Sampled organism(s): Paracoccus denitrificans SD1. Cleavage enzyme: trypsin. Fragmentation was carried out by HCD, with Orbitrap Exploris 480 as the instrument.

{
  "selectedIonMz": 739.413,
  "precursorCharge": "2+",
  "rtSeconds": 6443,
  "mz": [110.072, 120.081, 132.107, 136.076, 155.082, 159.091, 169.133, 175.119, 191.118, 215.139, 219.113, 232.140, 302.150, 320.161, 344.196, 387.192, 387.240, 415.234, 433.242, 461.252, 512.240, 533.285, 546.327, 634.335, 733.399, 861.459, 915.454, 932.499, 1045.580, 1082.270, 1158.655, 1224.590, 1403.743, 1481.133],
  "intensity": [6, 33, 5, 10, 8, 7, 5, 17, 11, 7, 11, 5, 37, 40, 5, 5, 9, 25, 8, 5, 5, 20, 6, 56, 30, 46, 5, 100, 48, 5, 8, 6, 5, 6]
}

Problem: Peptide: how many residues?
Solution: Residue count: 14.

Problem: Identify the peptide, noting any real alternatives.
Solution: AFTLLAQVTGMLGR (confidence 99%)

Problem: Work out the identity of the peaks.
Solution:
175.119,y1
232.140,y2
533.285,y5
634.335,y6
733.399,y7
861.459,y8
932.499,y9
1045.580,y10
1158.655,y11
219.113,b2
320.161,b3
433.242,b4
546.327,b5
302.150,b3-H2O
415.234,b4-H2O
191.118,a2
215.139,int TL
120.081,Imm-F

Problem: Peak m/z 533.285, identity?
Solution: The peak at m/z 533.285 is y5: the last 5 residues (GMLGR), charge 1+.

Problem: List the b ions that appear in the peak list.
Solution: b2, b3, b4 and b5.